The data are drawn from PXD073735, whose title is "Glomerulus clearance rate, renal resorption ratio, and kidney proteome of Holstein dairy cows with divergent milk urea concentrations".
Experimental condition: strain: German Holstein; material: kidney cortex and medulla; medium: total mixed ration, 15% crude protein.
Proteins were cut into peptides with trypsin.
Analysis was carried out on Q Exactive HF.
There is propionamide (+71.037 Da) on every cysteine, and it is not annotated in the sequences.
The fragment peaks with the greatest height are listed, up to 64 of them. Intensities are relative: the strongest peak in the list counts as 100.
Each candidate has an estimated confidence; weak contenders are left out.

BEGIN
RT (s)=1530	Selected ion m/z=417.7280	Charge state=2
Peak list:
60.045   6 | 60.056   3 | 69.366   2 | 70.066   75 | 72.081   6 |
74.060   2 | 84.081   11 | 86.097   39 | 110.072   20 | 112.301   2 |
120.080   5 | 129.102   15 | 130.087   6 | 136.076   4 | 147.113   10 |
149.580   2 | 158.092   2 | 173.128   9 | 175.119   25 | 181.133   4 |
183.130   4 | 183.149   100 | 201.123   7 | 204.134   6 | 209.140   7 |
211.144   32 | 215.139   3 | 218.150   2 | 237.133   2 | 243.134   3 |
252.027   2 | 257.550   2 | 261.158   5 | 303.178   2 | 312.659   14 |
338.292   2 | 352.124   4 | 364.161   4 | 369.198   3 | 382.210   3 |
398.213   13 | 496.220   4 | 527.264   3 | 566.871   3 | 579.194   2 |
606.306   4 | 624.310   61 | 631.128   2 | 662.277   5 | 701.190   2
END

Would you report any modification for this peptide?
None to report.

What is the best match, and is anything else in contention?
PLPEHGGK [0.99]

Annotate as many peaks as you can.
m/z 70.066: immonium P
m/z 84.081: immonium K-NH3
m/z 86.097: immonium L/I
m/z 110.072: immonium H
m/z 129.102: y1-H2O+
m/z 130.087: y1-NH3+
m/z 147.113: y1+
m/z 183.149: a2+
m/z 204.134: y2+
m/z 211.144: b2+
m/z 261.158: y3+
m/z 312.659: y6++
m/z 364.161: int PEH
m/z 369.198: y7++
m/z 398.213: y4+
m/z 606.306: y6-H2O+
m/z 624.310: y6+